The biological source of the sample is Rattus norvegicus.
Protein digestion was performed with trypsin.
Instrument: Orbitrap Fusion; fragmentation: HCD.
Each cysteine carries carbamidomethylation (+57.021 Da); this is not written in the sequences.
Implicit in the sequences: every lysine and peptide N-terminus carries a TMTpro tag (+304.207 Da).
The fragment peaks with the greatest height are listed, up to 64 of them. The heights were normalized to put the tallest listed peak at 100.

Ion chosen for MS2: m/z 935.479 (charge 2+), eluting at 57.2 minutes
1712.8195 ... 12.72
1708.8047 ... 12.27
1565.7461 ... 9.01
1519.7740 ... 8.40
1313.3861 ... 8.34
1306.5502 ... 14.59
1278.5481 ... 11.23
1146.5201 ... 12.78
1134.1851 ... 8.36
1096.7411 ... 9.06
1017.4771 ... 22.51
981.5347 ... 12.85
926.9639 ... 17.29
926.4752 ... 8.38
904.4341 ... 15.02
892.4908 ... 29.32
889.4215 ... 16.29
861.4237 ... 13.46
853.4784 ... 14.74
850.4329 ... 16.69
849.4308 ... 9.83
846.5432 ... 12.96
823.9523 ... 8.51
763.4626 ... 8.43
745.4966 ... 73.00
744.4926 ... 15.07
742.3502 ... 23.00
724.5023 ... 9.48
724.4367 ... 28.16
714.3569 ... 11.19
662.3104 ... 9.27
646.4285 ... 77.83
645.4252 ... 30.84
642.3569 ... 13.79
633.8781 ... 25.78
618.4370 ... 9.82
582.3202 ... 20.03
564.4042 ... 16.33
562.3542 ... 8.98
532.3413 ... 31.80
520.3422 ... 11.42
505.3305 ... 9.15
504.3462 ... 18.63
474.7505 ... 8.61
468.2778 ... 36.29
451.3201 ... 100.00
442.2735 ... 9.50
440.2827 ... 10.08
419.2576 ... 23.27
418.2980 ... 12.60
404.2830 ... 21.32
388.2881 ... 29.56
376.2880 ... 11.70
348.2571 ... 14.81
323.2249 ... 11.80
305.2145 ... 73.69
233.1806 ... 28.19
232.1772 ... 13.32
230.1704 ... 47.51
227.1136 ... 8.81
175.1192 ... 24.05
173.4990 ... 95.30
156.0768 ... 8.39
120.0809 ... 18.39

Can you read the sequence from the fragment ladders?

The precursor at m/z 935.479 with charge 2+ has a neutral mass of 1868.943 Da.

y ladder as read from the C-terminus, with water plus a proton (19.018) as the base:
y1 451.3201: +432.3023 = K(+304.21)
y2 564.4042: +113.0841 = L/I
y3 724.4367: +160.0325 = C(+57.02)
y4 853.4784: +129.0417 = E
y5 981.5347: +128.0563 = Q
Taking the last y ion from MH+ leaves 888.42 = unidentified residues

b ladder as read from the N-terminus, with a proton (1.007) as the base:
b1 468.2778: +467.2705 = Y with the terminal +304.21
b2 582.3202: +114.0424 = N
b3 742.3502: +160.0300 = C(+57.02)
b4 889.4215: +147.0713 = F
b5 1017.4771: +128.0556 = Q
b6 1146.5201: +129.0430 = E
b7 1306.5502: +160.0301 = C(+57.02)
Delta mass, final b ion to full peptide (MH+ minus water): 545.39 = a mass that would fit K(+304.21) + L/I

Assigned peptide YNCFQECLK, theoretical mass 1868.941 Da. These steps cannot tell L from I.

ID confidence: 99%
Fragment ions:
  120.0809 immonium F
  305.2145 intact tag
  440.2827 a1
  451.3201 y1
  468.2778 b1
  564.4042 y2
  582.3202 b2
  714.3569 a3
  724.4367 y3
  742.3502 b3
  853.4784 y4
  861.4237 a4
  889.4215 b4
  926.4752 parent-H2O 2+
  926.9639 parent-NH3 2+
  981.5347 y5
  1017.4771 b5
  1146.5201 b6
  1278.5481 a7
  1306.5502 b7